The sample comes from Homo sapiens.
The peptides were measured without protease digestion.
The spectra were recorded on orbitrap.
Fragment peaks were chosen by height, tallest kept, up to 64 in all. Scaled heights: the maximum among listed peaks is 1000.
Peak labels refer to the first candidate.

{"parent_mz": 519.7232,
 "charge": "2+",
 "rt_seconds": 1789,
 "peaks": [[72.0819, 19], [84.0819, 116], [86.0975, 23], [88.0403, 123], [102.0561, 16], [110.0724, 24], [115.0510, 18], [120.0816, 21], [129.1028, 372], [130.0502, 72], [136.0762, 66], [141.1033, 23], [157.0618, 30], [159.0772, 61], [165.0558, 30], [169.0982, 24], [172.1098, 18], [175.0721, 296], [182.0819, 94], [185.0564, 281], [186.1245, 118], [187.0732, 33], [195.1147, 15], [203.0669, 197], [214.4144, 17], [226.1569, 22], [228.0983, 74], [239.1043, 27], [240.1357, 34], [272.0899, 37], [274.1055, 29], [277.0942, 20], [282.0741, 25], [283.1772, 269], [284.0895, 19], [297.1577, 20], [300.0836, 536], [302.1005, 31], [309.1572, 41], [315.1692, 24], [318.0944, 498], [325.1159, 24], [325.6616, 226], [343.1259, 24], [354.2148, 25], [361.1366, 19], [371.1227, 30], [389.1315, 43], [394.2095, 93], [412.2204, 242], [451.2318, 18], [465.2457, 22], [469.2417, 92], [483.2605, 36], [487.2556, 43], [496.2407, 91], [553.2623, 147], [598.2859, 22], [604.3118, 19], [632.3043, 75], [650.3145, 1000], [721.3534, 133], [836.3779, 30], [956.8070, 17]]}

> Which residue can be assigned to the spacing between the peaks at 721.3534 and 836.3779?
The distance between the peaks is 115.0245, which fits the residue mass of aspartate (D), 115.0269.

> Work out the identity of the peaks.
- Imm-K-NH3, 84.08
- a1+, 88.04
- Imm-E, 102.06
- Imm-Y, 136.08
- int. AP-CO, 141.10
- int. DA-CO, 159.08
- int. AP, 169.10
- a2+, 175.07
- y1+, 182.08
- b2-H2O+, 185.06
- int. GK, 186.12
- int. DA, 187.07
- b2+, 203.07
- y2+, 239.10
- int. SDA, 274.11
- int. PGK, 283.18
- int. GKE-H2O, 297.16
- b3-H2O+, 300.08
- int. GKE, 315.17
- b3+, 318.09
- y6++, 325.66
- int. APGK, 354.21
- a4+, 361.14
- b4-H2O+, 371.12
- b4+, 389.13
- int. PGKE, 412.22
- int. PGKEG, 469.24
- y4+, 496.24
- y5+, 553.26
- y6-H2O+, 632.30
- y6+, 650.31
- y7+, 721.35
- y8+, 836.38

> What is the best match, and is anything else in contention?
DSDAPGKEGY, probability 99%

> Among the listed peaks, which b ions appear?
b2, b3 and b4.